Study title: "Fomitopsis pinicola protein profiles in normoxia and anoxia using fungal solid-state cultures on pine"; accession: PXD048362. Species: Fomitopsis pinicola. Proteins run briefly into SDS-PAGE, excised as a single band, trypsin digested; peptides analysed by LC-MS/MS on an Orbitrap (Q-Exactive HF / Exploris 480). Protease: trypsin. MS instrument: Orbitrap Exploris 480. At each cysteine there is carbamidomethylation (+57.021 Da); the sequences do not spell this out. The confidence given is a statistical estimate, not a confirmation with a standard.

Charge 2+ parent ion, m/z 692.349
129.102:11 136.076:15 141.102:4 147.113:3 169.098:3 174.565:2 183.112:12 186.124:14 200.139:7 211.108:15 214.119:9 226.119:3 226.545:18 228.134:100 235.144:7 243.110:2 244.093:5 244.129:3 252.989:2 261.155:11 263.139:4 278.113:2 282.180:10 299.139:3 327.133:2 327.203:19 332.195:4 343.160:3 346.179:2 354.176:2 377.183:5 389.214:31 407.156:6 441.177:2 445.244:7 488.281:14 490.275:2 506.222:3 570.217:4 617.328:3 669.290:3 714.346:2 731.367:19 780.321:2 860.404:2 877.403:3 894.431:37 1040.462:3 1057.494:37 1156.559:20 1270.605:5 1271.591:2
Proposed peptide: INVYYNEVGANK - very strong, 99%
Formula: C62H94N16O20
Monoisotopic mass: 1382.6830 Da
Intensity explained: 85%
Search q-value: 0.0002
Measured neutral mass: 1382.683 Da
Order not shown by the fragments: none
Assigned peaks: b(2)+ at 228.134; y(8)+ at 894.431; y(9)+ at 1057.494; y(4)+ at 389.214; y(10)+ at 1156.559; y(7)+ at 731.367; b(3)+ at 327.203; b(2)-NH3+ at 211.108; imm Y at 136.076; y(5)+ at 488.281; int. NV-CO at 186.124; y(2)+ at 261.155; y(1)-H2O+ at 129.102; int. NV at 214.119; a(2)+ at 200.139; int. VY-CO at 235.144; int. YNE at 407.156; y(11)+ at 1270.605; int. NE at 244.093; int. NVY at 377.183; int. VY at 263.139; y(3)+ at 332.195; int. YYNE at 570.217; int. NEV at 343.160; int. YY-CO at 299.139; y(8)-NH3+ at 877.403; y(9)-NH3+ at 1040.462; y(6)+ at 617.328; y(1)+ at 147.113; y(2)-NH3+ at 244.129; int. YNEV at 506.222; int. YN at 278.113; y(7)-NH3+ at 714.346; int. YYN at 441.177; int. YY at 327.133; int. GAN at 243.110